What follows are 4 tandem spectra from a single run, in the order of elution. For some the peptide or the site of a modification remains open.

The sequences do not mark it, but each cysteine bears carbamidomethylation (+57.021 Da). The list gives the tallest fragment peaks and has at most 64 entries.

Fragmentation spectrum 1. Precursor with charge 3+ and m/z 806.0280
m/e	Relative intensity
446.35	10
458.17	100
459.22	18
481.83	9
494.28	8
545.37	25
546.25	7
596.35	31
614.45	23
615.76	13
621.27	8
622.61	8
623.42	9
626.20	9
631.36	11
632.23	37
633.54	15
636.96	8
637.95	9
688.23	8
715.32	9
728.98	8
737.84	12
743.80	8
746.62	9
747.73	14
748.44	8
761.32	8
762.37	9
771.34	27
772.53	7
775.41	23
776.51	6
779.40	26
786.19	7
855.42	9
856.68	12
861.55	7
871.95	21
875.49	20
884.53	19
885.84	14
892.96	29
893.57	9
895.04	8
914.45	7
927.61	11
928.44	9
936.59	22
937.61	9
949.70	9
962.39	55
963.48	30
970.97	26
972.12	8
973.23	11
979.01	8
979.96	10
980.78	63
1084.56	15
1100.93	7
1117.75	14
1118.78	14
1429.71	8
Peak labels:
458.17 → y4
545.37 → y5 +S
632.23 → y6 +S
494.28 → y9++ +QAR
623.42 → y11++ +Q(+0.98)E
855.42 → b9
1084.56 → b12 +AAS
1429.71 → b15 +SQ(+0.98)E
715.32 → b15++
779.40 → b16++ +Q
892.96 → b18++ +AR
936.59 → b19++ +S
979.96 → b20++ +S
927.61 → b19-H2O++
970.97 → b20-H2O++
459.22 → y4 iso1
546.25 → y5 iso1
Top candidate: HAETSSGGQAASSQ(+0.98)EQARSSPGER
Match probability: 0.45
Next best: HAETSSGGQ(+0.98)AASSQEQARSSPGER (prob. 0.20); HAETSSGGQAASSQEQ(+0.98)ARSSPGER (prob. 0.05); something unlisted (prob. 0.30)
The doubt is over which residue is modified.

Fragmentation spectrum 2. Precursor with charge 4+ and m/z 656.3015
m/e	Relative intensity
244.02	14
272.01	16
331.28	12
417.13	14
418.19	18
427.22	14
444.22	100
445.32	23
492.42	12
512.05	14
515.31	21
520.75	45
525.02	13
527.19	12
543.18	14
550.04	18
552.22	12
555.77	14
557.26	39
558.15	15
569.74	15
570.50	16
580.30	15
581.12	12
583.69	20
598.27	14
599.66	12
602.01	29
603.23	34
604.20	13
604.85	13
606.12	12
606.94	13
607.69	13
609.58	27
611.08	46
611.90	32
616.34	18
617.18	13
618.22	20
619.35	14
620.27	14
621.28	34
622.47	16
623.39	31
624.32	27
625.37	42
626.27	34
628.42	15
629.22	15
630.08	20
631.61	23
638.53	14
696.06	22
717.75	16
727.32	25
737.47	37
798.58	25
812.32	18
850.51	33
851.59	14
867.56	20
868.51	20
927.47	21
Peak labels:
331.28 → y3 +PSK
418.19 → y4 +S
515.31 → y5 +P
444.22 → y9++
630.08 → y12++ +NEK
868.51 → b14++
Top candidate: IQPEDM(+15.99)FVCDINEKDISGPSPSK
Match probability: 0.25
Next best: something unlisted (prob. 0.75)

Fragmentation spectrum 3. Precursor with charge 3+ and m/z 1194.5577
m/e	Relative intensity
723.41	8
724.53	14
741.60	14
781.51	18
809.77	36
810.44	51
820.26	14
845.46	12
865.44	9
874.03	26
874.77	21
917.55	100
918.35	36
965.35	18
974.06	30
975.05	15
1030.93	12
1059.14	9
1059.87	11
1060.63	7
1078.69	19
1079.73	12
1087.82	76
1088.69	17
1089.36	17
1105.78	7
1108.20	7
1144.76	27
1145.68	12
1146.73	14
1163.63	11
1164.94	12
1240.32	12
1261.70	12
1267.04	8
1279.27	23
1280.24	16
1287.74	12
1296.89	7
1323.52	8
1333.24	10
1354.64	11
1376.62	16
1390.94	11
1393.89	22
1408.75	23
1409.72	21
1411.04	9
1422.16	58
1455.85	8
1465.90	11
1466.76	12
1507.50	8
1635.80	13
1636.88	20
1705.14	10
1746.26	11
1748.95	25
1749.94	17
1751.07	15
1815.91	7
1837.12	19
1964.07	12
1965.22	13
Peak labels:
781.51 → y14++
809.77 → y15++ +G
865.44 → b8
1087.82 → b27++
Top candidate: MADYSTVPPPSSGSAGGGGGGGGGGGVN(+0.98)DAFKDALQRAR as its M+2 isotope
Match probability: 0.20
Next best: MADYSTVPPPSSGSAGGGGGGGGGGGVNDAFKDALQ(+0.98)RAR as its M+2 isotope (prob. 0.10); something unlisted (prob. 0.70)

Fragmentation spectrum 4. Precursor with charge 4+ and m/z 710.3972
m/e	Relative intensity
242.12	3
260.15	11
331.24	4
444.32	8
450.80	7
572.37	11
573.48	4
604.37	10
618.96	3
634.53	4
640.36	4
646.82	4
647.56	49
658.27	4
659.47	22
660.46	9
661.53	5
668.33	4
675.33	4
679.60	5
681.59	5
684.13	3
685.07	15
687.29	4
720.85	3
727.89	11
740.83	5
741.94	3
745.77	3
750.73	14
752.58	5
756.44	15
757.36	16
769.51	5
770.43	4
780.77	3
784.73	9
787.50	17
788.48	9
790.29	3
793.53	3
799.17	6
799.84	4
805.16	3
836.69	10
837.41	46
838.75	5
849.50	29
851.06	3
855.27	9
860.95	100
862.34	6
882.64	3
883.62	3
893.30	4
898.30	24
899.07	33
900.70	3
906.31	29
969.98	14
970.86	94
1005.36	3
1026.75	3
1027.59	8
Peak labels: no ion series assigned
Top candidate: no reliable match

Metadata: In terms of species, the sample is from Homo sapiens. Digestion: trypsin. MS2 spectra: CID, acquired on LTQ Orbitrap Elite. MS2 resolution: low (0.5 m/z tolerance).